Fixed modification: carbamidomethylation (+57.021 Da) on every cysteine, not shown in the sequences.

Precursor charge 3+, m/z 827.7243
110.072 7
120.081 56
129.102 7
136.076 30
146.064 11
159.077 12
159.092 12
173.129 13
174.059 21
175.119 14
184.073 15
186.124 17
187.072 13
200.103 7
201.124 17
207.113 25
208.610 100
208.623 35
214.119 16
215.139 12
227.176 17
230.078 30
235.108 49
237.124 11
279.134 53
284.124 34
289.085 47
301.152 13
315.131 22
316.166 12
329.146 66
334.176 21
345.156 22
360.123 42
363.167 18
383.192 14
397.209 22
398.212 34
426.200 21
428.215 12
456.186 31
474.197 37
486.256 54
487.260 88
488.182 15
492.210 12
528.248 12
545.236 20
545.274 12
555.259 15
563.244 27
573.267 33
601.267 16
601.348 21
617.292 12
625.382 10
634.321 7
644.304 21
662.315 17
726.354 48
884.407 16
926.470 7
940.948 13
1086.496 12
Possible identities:
1. (ac)-MDAQLLASLADSHCSIPTEHSR (0.99)
Modified residues: acetylation on the N-terminus
Formula: C102H165N31O37S2
Calculated mass: 2480.1424 Da
Share of listed intensity explained: 20%
Bonds covered: 11 of 21
Residues whose order the peaks leave open: A7-H13, S15-I16, P17-T18, E19-S21
Peaks accounted for: 110.072 immonium H; 146.064 a1; 174.059 b1; 175.119 y1; 289.085 b2; 360.123 b3; 488.182 b4; 528.248 y4; 573.267 a5; 601.267 b5; 726.354 y6; 884.407 y16^2+; 926.470 y8; 940.948 y17^2+; 1086.496 y9

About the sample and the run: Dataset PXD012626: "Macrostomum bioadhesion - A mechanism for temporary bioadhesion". The material is from Macrostomum lignano. Experimental condition: strain: DV1; material: tail tissue; extract: deglycosylated. The digest was prepared with trypsin. Note that the data were acquired on Q Exactive with HCD fragmentation.